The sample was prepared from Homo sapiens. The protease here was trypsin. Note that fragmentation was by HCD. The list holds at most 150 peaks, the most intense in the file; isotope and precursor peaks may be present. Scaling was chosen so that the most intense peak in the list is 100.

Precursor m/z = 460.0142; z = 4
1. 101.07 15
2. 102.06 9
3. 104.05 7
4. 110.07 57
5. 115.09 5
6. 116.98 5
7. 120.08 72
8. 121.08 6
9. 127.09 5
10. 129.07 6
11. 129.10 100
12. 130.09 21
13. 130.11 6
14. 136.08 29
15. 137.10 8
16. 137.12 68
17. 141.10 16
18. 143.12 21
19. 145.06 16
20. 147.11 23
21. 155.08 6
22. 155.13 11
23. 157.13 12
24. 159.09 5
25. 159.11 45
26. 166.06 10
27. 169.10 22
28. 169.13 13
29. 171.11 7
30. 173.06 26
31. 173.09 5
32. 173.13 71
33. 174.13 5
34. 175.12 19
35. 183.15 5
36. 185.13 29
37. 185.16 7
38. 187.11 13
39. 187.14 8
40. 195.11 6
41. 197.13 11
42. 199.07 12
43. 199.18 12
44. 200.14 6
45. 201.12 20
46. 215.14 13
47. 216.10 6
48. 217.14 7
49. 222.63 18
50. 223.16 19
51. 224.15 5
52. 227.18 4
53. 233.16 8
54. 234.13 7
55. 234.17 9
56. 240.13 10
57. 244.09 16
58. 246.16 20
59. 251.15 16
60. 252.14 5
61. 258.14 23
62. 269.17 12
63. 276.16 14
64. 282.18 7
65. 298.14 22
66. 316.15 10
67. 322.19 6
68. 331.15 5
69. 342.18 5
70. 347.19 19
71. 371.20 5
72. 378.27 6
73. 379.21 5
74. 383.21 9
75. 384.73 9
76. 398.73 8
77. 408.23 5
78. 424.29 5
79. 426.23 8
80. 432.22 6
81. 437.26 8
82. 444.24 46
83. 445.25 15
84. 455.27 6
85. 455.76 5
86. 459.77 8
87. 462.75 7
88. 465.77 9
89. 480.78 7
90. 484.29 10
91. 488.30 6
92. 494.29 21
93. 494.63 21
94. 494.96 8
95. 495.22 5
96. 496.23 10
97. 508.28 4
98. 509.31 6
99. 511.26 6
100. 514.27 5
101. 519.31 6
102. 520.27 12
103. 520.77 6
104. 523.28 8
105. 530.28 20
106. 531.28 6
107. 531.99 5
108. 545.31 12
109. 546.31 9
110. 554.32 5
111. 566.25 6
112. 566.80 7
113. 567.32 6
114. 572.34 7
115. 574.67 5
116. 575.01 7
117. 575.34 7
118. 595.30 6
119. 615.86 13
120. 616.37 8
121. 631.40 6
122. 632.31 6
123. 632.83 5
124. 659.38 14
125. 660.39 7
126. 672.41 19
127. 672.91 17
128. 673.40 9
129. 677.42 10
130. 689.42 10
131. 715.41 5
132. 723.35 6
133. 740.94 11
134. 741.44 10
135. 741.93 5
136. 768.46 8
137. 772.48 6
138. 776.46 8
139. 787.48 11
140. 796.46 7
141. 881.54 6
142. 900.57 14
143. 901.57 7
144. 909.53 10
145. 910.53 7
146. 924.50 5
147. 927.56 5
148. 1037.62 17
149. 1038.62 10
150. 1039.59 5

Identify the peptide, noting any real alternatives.
  N[Deamidated]GAIHIFREIIKPAEK, probability 0.99

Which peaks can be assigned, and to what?
102.06 immonium E, 110.07 immonium H, 120.08 immonium F, 121.08 immonium F iso1, 129.10 y(1)-18, 130.09 y(1)-17, 130.11 y(1)-18 iso1, 145.06 a(2), 147.11 y(1), 173.06 b(2), 216.10 a(3), 222.63 y(4)^2+, 244.09 b(3), 258.14 y(2)-18, 276.16 y(2), 298.14 int(PAE), 322.19 int(AIH), 347.19 y(3), 379.21 int(GAIH), 426.23 y(4)-18, 444.24 y(4), 445.25 y(4) iso1, 455.27 y(8)-18^2+, 455.76 parent-17^4+, 494.29 y(12)^3+, 494.63 y(12)^3+ iso1, 494.96 y(12)^3+ iso2, 511.26 b(9)-18^2+, 520.27 b(9)^2+, 520.77 b(9)^2+ iso1, 531.99 y(13)^3+, 554.32 int(HIFR), 572.34 y(5), 574.67 y(15)^3+, 575.01 y(15)^3+ iso1, 615.86 y(10)^2+, 616.37 y(10)^2+ iso1, 672.41 y(11)^2+, 672.91 y(11)^2+ iso1, 673.40 y(11)^2+ iso2, 740.94 y(12)^2+, 741.44 y(12)^2+ iso1, 741.93 y(12)^2+ iso2, 927.56 y(8)